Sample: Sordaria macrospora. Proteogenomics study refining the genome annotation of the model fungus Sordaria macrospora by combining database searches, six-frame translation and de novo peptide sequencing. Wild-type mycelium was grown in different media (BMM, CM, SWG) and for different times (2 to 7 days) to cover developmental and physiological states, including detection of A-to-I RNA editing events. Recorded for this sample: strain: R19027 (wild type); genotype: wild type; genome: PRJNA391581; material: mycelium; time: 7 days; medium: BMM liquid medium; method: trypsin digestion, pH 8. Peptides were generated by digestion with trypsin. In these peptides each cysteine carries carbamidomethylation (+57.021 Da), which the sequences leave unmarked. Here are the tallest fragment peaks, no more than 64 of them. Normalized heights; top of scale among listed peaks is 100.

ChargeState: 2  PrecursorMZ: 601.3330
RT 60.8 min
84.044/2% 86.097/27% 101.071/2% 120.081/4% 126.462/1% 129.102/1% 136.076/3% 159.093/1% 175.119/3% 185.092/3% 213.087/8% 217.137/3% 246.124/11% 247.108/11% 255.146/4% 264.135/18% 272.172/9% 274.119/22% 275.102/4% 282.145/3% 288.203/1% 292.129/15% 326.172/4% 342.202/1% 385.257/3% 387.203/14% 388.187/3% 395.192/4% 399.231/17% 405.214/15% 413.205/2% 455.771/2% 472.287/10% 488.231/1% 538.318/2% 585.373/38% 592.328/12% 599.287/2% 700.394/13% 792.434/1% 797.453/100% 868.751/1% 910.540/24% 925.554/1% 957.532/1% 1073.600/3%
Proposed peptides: {"QYLPDLSIPR": 0.99}
PTMs: none
Molecular formula: C55H88N14O16
Monoisotopic mass: 1200.6503 Da
Mass error: +1.0 ppm
Matched intensity: 89%
Cleavages seen: 9 of 9
Interpreted peaks:
| m/z | ion |
|---|---|
| 84.044 | Q-NH3 immonium |
| 86.097 | L/I immonium |
| 101.071 | a1 |
| 136.076 | Y immonium |
| 175.119 | y1 |
| 185.092 | internal-PD-CO |
| 213.087 | internal-PD |
| 255.146 | y2-NH3 |
| 264.135 | a2 |
| 272.172 | y2 |
| 274.119 | b2-H2O |
| 275.102 | b2-NH3 |
| 292.129 | b2 |
| 326.172 | internal-LPD |
| 385.257 | y3 |
| 387.203 | b3-H2O |
| 388.187 | b3-NH3 |
| 399.231 | y7²⁺ |
| 405.214 | b3 |
| 413.205 | internal-PDLS |
| 455.771 | y8²⁺ |
| 472.287 | y4 |
| 585.373 | y5 |
| 592.328 | p-H2O²⁺ |
| 599.287 | b5-H2O |
| 700.394 | y6 |
| 797.453 | y7 |
| 910.540 | y8 |
| 1073.600 | y9 |